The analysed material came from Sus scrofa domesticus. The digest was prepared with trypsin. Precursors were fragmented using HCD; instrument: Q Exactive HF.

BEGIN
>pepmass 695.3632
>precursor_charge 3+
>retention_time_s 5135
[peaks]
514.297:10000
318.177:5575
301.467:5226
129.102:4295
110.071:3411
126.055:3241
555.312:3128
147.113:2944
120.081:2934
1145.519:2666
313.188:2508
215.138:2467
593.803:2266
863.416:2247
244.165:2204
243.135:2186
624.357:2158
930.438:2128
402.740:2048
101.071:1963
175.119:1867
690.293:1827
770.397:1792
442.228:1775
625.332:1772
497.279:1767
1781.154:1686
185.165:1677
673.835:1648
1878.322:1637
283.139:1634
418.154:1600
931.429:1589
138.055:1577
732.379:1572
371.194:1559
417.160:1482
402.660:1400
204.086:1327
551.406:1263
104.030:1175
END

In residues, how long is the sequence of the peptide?
19 amino acid residues.

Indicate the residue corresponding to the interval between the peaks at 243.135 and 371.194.
The gap equals 128.059 and corresponds to glutamine (Q), which has a residue mass of 128.059.

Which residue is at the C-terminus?
Lysine, K.

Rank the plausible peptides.
* LEQALLVTASQC[+57.0215]QQPVGNK, 99%

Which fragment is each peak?
- Imm-Q, 101.071
- y1-H2O, 129.102
- y1, 147.113
- a2, 215.138
- b2, 243.135
- int QAL, 313.188
- y3, 318.177
- b3, 371.194
- b4, 442.228
- y5-NH3, 497.279
- y5, 514.297
- b5, 555.312
- y6-NH3, 625.332
- y8, 930.438
- y10, 1145.519

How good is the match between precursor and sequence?
The calculated value is m/z 695.3650, and the resulting error is -2.6 ppm.

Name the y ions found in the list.
y1, y3, y5, y8 and y10.

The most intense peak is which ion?
The m/z 514.297 peak is y5, meaning the last 5 residues (PVGNK), charge 1+.

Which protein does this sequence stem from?
Adenylyl cyclase-associated protein (A0A480VUQ3), residues 82 to 100 (shared; other genes: 2).